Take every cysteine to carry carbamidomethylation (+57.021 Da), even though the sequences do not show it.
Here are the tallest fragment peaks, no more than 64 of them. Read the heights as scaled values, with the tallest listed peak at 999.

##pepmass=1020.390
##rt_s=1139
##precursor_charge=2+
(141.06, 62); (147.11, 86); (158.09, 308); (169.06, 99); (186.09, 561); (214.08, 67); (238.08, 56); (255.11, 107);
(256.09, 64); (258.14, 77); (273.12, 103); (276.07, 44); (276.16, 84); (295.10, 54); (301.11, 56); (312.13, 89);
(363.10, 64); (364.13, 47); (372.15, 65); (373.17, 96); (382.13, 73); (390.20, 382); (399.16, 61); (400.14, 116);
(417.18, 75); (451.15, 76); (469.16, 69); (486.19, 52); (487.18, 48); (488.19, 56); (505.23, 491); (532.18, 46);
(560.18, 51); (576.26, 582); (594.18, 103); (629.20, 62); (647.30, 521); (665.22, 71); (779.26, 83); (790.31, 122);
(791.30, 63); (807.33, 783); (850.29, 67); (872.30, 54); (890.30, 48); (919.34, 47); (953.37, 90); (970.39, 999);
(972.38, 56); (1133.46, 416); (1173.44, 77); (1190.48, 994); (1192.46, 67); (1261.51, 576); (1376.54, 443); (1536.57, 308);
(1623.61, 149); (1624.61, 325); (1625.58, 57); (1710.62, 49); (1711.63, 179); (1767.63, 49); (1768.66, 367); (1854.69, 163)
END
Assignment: NASGSSCDAGYYCAADNEK [confident, 99%]
Theoretical neutral mass: 2038.7633 Da
Explained intensity: 82%
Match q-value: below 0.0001
Precursor neutral mass: 2038.765 Da
Peak identities: 147.11 y1, 276.16 y2, 390.20 y3, 505.23 y4, 576.26 y5, 647.30 y6, 807.33 y7, 970.39 y8, 1133.46 y9, 1190.48 y10, 1261.51 y11, 1376.54 y12, 1536.57 y13, 1623.61 y14, 1710.62 y15, 1854.69 y17, 186.09 b2, 273.12 b3, 417.18 b5, 779.26 b8, 850.29 b9, 258.14 y2-H2O, 373.17 y3-NH3, 488.19 y4-NH3, 790.31 y7-NH3, 953.37 y8-NH3, 1173.44 y10-NH3, 169.06 b2-NH3, 255.11 b3-H2O, 256.09 b3-NH3, 312.13 b4-H2O, 399.16 b5-H2O, 400.14 b5-NH3, 486.19 b6-H2O, 487.18 b6-NH3, 890.30 b10-NH3, 158.09 a2, 276.07 int CD, 301.11 int ADN, 363.10 int SCD, 372.15 int AADN

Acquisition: Biological source: Sordaria macrospora. Sample details: strain: R19027 (wild type); genotype: wild type; genome: PRJNA391581; material: mycelium; time: 7 days; medium: BMM liquid medium; method: trypsin digestion, pH 8. The sample was digested using trypsin.